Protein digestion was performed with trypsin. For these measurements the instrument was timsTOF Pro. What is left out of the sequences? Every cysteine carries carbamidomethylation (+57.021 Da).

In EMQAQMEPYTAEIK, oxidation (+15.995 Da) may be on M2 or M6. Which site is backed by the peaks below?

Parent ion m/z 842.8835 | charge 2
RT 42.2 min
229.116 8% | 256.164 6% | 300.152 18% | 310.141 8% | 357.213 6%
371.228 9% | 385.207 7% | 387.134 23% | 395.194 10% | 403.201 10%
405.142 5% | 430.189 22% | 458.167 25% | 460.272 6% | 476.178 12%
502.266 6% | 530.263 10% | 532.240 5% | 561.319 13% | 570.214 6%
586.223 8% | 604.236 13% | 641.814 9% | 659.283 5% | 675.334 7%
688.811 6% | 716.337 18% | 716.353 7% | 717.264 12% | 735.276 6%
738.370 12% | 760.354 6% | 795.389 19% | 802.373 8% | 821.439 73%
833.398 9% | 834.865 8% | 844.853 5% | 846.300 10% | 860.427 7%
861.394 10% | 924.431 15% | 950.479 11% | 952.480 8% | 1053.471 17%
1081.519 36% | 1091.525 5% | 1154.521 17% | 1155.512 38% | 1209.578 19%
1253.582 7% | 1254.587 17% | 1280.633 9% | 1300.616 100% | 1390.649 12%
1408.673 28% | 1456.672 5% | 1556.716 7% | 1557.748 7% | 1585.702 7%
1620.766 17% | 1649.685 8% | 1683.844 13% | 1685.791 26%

The modified site is M2, giving EM[+15.9949]QAQMEPYTAEIK. Placement on M2 fits y9 at 1081.519, y10 at 1209.578 and y12 at 1408.673; placement on M6 does not.

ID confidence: 99%
What each peak is: 371.228 y3-H2O, 387.134 b3-H2O, 405.142 b3, 458.167 b4-H2O, 460.272 y4, 476.178 b4, 561.319 y5, 586.223 b5-H2O, 604.236 b5, 675.334 internal PYTAEI, 717.264 b6-H2O, 735.276 b6, 821.439 y7, 846.300 b7-H2O, 950.479 y8, 1081.519 y9, 1209.578 y10, 1390.649 y12-H2O, 1408.673 y12
Likely co-fragmented peptide: VEAMVTEEGTEITM[+15.9949]K (2+), giving 229.116 b2, 300.152 b3, 395.194 y3, 530.263 b5, 738.370 y6, 760.354 b7, 795.389 y7, 924.431 y8, 1053.471 y9, 1154.521 y10, 1253.582 y11